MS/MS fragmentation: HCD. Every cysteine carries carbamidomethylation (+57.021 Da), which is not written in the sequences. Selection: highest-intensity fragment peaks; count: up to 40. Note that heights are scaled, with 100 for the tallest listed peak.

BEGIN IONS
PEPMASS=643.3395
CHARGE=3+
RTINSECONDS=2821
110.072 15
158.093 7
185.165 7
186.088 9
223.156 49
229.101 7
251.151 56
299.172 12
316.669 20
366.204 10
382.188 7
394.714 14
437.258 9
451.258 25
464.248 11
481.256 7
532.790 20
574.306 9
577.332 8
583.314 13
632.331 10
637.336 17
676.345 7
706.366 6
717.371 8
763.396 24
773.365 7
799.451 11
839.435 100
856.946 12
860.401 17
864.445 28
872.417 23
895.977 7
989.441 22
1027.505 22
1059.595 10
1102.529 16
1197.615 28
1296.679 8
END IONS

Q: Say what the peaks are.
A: 464.248 is y4; 577.332 is y5; 763.396 is y7; 864.445 is y8; 1027.505 is y9; 1197.615 is y11; 1296.679 is y12; 717.371 is y13^2+; 839.435 is y15^2+; 895.977 is y16^2+; 251.151 is b2; 632.331 is b5; 316.669 is b5^2+; 366.204 is b6^2+; 394.714 is b7^2+; 451.258 is b8^2+; 532.790 is b9^2+; 583.314 is b10^2+; 676.345 is b12^2+; 158.093 is y1-NH3; 574.306 is b10-H2O^2+; 223.156 is a2; 637.336 is precursor-H2O^3+; 382.188 is int. PFH; 481.256 is int. PFHV; 110.072 is H immonium

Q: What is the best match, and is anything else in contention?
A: HIPFHVGLYTGEISTTR
Confidence: 0.99

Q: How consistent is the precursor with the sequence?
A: Against the calculated m/z of 643.3390, the error is +0.8 ppm.

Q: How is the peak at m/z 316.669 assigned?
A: m/z 316.669 is assigned as b5^2+, that is, the first 5 residues (HIPFH), charge 2+.